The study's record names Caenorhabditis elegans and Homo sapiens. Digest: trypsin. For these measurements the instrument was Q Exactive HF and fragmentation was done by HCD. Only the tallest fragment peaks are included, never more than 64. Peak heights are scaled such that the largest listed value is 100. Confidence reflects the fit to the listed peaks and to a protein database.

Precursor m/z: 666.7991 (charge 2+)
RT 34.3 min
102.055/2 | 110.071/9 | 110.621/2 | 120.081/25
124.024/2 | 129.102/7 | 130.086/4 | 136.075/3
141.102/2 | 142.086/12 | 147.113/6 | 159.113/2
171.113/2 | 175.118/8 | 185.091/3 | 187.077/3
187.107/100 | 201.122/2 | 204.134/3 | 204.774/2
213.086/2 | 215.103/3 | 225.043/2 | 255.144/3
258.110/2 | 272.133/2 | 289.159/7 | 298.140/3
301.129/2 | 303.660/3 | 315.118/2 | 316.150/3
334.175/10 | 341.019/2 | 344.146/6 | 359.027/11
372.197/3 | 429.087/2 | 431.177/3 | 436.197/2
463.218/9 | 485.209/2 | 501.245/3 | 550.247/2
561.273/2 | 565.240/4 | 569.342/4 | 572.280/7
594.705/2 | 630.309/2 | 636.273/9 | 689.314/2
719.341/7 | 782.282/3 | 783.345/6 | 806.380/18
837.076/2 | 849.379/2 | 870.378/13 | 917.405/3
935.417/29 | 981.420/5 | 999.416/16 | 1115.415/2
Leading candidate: FK[Carboxymethyl]ESFAEM[Oxidation]NR
Match probability: 75%
Measured neutral mass: 1331.584 Da
What each peak is:
* 935.417 = y8-CH4SO
* 120.081 = immonium F
* 806.380 = y7-CH4SO
* 999.416 = y8
* 870.378 = y7
* 334.175 = b2
* 463.218 = b3
* 636.273 = y5
* 175.118 = y1
* 572.280 = y5-CH4SO
* 719.341 = y6-CH4SO
* 289.159 = y2
* 783.345 = y6
* 981.420 = y8-H2O
* 565.240 = y4
* 372.197 = y3-CH4SO
* 436.197 = y3
* 102.055 = immonium E
* 272.133 = y2-NH3
* 550.247 = b4